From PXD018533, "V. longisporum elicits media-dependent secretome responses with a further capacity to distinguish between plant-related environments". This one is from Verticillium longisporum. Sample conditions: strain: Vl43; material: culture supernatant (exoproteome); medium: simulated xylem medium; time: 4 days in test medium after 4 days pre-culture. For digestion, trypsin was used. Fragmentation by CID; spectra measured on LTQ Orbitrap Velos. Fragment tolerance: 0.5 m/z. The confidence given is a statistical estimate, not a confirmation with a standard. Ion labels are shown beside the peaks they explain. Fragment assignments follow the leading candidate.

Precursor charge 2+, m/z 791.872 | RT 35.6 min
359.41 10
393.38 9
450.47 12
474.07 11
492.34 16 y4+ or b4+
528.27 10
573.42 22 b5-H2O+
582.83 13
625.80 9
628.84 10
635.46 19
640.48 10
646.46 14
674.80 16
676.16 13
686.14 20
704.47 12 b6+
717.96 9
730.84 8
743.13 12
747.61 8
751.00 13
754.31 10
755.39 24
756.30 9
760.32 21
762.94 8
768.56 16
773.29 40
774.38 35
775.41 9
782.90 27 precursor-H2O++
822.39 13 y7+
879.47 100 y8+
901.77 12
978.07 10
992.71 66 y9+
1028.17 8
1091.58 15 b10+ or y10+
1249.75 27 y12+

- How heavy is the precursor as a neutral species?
  Take the m/z, subtract 1.00728, multiply what remains by 2, and you get 1581.729 Da.

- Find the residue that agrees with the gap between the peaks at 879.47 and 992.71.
  A gap of 113.24 fits leucine or isoleucine (L/I), residue mass 113.08.

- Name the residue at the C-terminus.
  Arginine, written R.

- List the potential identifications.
  - M[Oxidation]WGTVIGDTNM[Oxidation]VAR 99%

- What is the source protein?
  glucan endo-1,3-beta-D-glucosidase (BN1708_001925, A0A0G4KD97), residues 685 to 698 (shared; other genes: 5).

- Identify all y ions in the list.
  y7, y8, y9 and y12.

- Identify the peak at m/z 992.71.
  m/z 992.71 is y9+: the last 9 residues (IGDTNMVAR), charge 1+.

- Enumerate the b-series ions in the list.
  b6.